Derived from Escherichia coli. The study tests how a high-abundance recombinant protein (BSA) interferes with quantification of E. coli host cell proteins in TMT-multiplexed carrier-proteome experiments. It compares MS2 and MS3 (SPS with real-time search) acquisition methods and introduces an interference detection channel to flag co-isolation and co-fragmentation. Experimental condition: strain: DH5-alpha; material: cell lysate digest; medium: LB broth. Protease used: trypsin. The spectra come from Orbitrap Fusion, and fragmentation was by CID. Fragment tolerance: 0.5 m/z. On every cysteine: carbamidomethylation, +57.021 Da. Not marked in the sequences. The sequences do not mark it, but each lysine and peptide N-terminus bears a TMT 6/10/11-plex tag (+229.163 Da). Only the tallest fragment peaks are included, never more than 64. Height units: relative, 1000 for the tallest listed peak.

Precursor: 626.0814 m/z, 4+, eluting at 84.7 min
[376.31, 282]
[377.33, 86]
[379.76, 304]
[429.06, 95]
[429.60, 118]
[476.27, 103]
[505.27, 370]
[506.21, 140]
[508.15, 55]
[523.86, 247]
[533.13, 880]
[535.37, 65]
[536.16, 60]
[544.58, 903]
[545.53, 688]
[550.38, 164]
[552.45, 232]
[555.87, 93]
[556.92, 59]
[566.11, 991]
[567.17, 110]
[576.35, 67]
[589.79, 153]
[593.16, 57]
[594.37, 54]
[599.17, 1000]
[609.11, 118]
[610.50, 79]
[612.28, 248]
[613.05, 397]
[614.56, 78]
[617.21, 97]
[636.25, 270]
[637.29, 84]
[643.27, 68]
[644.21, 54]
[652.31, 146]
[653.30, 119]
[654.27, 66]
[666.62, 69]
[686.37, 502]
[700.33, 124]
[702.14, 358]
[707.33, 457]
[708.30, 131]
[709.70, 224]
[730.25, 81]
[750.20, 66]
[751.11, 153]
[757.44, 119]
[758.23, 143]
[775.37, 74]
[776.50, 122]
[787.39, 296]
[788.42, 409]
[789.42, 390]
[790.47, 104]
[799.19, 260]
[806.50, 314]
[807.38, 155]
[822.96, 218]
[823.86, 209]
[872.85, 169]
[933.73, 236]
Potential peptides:
1) DYIHVMDLADGHVVAMEK (very high, 99%)
Molecular formula: C105[13C]8H179N25[15N]2O32S2
Share of listed intensity explained: 44%
Bond coverage: 13 of 17
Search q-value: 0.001
Neutral mass: 2500.296 Da
Order not fixed by the main ion series: D1-Y2, I3-H4, A9-D10, G11-H12
Peak labels: 376.31 [y1] | 377.33 [y1 13C] | 379.76 [b4²⁺] | 505.27 [y2] | 506.21 [y2 13C] | 508.15 [b2] | 533.13 [b12³⁺] | 550.38 [y8²⁺] | 552.45 [b7²⁺] | 566.11 [b13³⁺] | 636.25 [y3] | 637.29 [y3 13C] | 643.27 [y10²⁺] | 700.33 [y11²⁺] | 702.14 [b10²⁺] | 707.33 [y4] | 708.30 [y4 13C] | 757.44 [y12²⁺] | 758.23 [b4] | 799.19 [b12²⁺] | 806.50 [y5] | 807.38 [y5 13C] | 822.96 [y13²⁺] | 933.73 [b15²⁺]